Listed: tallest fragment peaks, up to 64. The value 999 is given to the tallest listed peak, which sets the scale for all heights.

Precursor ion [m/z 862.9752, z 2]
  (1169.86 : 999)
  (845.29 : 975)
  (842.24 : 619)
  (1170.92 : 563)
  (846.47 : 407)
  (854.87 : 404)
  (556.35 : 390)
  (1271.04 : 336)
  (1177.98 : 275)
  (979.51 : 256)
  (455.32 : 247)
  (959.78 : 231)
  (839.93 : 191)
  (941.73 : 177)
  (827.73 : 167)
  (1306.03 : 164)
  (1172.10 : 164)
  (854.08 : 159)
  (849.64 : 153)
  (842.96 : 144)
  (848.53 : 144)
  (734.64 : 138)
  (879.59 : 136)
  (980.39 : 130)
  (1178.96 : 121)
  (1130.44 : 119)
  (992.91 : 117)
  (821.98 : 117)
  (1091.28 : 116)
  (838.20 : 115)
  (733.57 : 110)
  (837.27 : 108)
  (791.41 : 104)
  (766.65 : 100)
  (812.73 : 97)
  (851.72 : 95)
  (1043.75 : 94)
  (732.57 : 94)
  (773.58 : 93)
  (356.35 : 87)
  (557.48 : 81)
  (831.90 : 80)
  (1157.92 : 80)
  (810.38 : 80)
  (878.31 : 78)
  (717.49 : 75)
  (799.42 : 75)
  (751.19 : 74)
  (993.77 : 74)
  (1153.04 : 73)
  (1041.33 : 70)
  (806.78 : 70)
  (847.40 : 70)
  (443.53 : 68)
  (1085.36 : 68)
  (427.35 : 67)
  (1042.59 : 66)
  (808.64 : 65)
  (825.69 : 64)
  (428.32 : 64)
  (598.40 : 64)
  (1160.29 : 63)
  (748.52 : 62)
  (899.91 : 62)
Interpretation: [+42.0106]-ALEVTPILLNAQSADK
Reliability: 0.99
Modified residues: acetylation on the N-terminus | Chemical formula: C76H129N19O26 | Monoisotopic mass: 1723.9356 Da | Error: +0.1 ppm | Explained intensity: 43% | Neutral mass: 1723.936 Da | Order not shown by the fragments: L2-E3, P6-I7, N10-A11, S13-K16
Matched peaks:
ion	m/z
b3	356.35
a4	427.35
b4	455.32
b5	556.35
b5+i	557.48
y7	733.57
b7-H2O	748.52
b7	766.65
y15^2	806.78
a8	851.72
parent-H2O^2	854.08
b8	879.59
y9-H2O	941.73
y9	959.78
b9	992.91
b9+i	993.77
y11	1169.86
y11+i	1170.92
b11	1177.98
b11+i	1178.96
y12	1271.04
b12	1306.03

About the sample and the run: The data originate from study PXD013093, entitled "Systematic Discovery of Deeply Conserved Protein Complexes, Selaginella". Organism: Selaginella moellendorffii. Sample conditions: run type: fraction series; material: green tissue; extract: native protein extract, size exclusion chromatography; fraction: SEC fraction 03. enzyme=trypsin. The instrument in this experiment was Orbitrap Fusion Lumos. Fragments were measured at unit resolution, so match them within 0.5 m/z.